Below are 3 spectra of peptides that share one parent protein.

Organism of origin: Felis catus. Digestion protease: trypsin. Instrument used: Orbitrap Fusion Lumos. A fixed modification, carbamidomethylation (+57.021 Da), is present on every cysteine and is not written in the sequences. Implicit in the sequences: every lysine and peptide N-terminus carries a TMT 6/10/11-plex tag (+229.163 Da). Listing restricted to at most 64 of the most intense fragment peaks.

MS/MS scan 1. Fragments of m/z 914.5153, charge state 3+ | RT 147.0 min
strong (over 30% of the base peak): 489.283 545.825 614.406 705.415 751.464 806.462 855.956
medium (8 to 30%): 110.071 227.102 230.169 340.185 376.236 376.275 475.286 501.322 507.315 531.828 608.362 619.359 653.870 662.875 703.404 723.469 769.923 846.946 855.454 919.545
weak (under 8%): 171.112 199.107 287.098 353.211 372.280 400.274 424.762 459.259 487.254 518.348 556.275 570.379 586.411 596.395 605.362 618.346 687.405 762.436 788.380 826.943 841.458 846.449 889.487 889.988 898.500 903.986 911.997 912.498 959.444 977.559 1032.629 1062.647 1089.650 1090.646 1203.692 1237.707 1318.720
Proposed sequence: GITLHPELFSVDNGLLTPTMK (0.99)
Assignments:
110.07: H immonium
171.11: internal GL
199.11: internal TP
227.10: internal PE
230.17: cleaved tag
287.10: internal DNG
340.19: internal PEL
353.21: y4++
372.28: a2+
376.24: b5++
376.28: y1+
400.27: b2+
424.76: b6++
487.25: internal PELF
489.28: b7++
501.32: b3+
507.32: y2+
545.83: b8++
586.41: a4+
596.40: b4-H2O+
608.36: y3+
614.41: b4+
619.36: b9++
653.87: b10-H2O++
662.88: b10++
687.41: y4-H2O+
703.40: b11-H2O++
705.42: y4+
723.47: a5+
751.46: b5+
769.92: b12++
806.46: y5+
826.94: b13++
846.45: b14-H2O++
846.95: b14-NH3++
855.45: b14++
855.96: b14++ iso1
912.00: b15++
912.50: b15++ iso1
919.55: y6+
977.56: b7+
1032.63: y7+
1062.65: a8+
1089.65: y8+
1090.65: b8+
1203.69: y9+
1237.71: b9+
1318.72: y10+

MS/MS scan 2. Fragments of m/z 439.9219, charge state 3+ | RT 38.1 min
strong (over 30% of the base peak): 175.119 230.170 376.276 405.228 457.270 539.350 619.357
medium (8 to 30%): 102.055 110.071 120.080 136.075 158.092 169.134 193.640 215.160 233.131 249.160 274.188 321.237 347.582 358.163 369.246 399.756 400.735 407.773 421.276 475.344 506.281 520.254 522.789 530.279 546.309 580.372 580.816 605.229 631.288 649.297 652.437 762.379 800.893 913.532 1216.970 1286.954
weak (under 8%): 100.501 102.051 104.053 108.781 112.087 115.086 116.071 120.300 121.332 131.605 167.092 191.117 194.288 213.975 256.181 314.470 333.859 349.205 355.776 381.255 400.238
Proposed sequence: RAVLEDMVR (0.99)
Assignments:
102.06: E immonium
104.05: M immonium
112.09: R-NH3 immonium
158.09: y1-NH3+
175.12: y1+
193.64: b1++
230.17: cleaved tag
274.19: y2+
358.16: internal LED
399.76: b5++
405.23: y3+
457.27: b6++
520.25: y4+
522.79: b7++
539.35: b3-NH3+
631.29: y5-H2O+
649.30: y5+
652.44: b4-NH3+
762.38: y6+
913.53: b6+

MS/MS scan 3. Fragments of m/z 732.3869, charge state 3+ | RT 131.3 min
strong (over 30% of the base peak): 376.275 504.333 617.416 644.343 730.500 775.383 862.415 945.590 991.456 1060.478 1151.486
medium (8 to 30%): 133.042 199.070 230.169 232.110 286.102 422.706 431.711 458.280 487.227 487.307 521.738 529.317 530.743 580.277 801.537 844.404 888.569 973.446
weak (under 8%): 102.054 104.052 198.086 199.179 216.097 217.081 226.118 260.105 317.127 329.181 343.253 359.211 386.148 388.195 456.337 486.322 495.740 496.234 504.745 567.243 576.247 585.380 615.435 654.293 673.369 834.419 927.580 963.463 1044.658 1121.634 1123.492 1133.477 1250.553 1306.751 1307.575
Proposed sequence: EVADMSECVGSALIQK (0.99)
Assignments:
102.05: E immonium
104.05: M immonium
133.04: C(cam) immonium
198.09: internal GSA-H2O
199.07: internal SE-H2O
216.10: internal GSA
217.08: internal SE
230.17: cleaved tag
232.11: internal CV-CO
260.11: internal CV
317.13: internal CVG
329.18: internal GSAL
359.21: b1+
376.28: y1+
458.28: b2+
486.32: y2-H2O+
487.31: y2-NH3+
504.33: y2+
529.32: b3+
617.42: y3+
644.34: b4+
730.50: y4+
775.38: b5+
801.54: y5+
834.42: a6+
844.40: b6-H2O+
862.42: b6+
888.57: y6+
927.58: y7-H2O+
945.59: y7+
963.46: a7+
973.45: b7-H2O+
991.46: b7+
1044.66: y8+
1123.49: a8+
1133.48: b8-H2O+
1151.49: b8+
1250.55: b9+
1307.58: b10+

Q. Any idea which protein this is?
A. Long-chain-fatty-acid--CoA ligase (ACSL1, A0ABI7X0R7).

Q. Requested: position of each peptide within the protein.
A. EVADMSECVGSALIQK (125-140), RAVLEDMVR (658-666), GITLHPELFSVDNGLLTPTMK (681-701).

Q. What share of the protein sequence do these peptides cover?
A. Residues covered: 46; residues in the protein: 724; coverage: 6%.